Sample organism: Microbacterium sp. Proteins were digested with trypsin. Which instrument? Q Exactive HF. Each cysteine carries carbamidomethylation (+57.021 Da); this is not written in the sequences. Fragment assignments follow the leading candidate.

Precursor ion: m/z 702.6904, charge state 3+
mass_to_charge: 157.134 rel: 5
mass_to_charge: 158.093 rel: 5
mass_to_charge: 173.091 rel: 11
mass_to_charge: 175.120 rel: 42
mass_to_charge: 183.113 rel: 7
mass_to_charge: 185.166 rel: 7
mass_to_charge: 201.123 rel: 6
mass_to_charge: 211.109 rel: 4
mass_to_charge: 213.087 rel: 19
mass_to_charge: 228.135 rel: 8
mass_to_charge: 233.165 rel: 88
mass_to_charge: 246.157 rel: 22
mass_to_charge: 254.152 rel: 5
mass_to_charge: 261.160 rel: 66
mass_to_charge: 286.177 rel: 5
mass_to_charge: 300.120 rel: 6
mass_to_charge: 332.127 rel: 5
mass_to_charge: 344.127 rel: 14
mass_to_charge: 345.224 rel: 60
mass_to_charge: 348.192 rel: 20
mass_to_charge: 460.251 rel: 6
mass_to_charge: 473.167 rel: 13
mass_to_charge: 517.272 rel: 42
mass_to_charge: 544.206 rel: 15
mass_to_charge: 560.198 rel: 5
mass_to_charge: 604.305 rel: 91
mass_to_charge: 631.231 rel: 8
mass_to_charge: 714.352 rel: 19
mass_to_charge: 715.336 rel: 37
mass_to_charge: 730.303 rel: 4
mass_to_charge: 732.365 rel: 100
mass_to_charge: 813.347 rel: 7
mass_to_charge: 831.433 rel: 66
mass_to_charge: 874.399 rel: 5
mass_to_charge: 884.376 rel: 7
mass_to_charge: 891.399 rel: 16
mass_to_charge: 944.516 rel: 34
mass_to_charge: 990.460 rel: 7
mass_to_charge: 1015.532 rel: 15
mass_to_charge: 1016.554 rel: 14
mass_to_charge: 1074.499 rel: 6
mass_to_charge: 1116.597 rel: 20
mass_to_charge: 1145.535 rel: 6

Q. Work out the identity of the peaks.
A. y1 at 175.120, y2 at 246.157, y3 at 345.224, y4 at 460.251, y5 at 517.272, y6 at 604.305, y7 at 732.365, y8 at 831.433, y9 at 944.516, y11 at 1116.597, b2 at 261.160, b3 at 348.192, b8 at 891.399, b9 at 990.460, y1-17 at 158.093, y7-18 at 714.352, y7-17 at 715.336, a2 at 233.165, TA internal at 173.091, LS-18 internal at 183.113, LS internal at 201.123, PD internal at 213.087, VQ internal at 228.135, TAL internal at 286.177, SPD internal at 300.120, MEA internal at 332.127, PDM internal at 344.127, PDME internal at 473.167, PDMEA internal at 544.206

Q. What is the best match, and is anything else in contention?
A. FLSPDMEAVTALVQSGDVAR, very high

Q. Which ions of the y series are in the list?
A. y1, y2, y3, y4, y5, y6, y7, y8, y9 and y11.

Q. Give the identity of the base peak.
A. m/z 732.365, ion y7, the last 7 residues (QSGDVAR), charge 1+.

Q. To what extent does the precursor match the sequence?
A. Calculated m/z 702.6894 implies an error of +1.5 ppm.

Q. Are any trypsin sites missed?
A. Missed cleavages: none.